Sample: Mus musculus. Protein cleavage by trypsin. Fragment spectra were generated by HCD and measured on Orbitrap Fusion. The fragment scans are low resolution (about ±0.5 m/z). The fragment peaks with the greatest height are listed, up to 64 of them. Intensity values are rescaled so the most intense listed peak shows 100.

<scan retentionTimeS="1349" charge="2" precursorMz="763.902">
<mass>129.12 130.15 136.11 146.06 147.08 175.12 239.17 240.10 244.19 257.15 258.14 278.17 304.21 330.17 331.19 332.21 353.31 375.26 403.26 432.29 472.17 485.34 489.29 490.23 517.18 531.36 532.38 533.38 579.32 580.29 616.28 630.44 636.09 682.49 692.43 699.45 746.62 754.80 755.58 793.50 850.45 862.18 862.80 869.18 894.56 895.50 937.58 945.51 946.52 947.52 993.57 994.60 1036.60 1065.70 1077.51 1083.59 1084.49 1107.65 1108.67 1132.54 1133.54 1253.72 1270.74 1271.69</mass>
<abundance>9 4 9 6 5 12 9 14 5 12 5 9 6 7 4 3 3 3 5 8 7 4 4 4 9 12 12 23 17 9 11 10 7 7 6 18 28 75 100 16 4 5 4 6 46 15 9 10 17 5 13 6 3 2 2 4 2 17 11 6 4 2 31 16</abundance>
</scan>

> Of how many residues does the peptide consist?
It contains 12 residues.

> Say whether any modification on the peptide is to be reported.
No, there is none to report.

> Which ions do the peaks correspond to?
y1 = 175.12; y2 = 304.21; y3 = 432.29; y4 = 531.36; y5 = 630.44; y6 = 793.50; y7 = 894.56; y8 = 993.57; y9 = 1107.65; y10 = 1270.74; y10++ = 636.09; b2 = 257.15; y10-NH3 = 1253.72; b2-H2O = 239.17; b2-NH3 = 240.10; b3-NH3 = 403.26; b4-NH3 = 517.18; b5-NH3 = 616.28; b9-H2O = 1077.51; precursor-H2O++ = 754.80; immonium Y = 136.11; y7 iso1 = 895.50; y8 iso1 = 994.60; y9 iso1 = 1108.67; y10 iso1 = 1271.69

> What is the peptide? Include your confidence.
QQYNVTYVVKER (99%)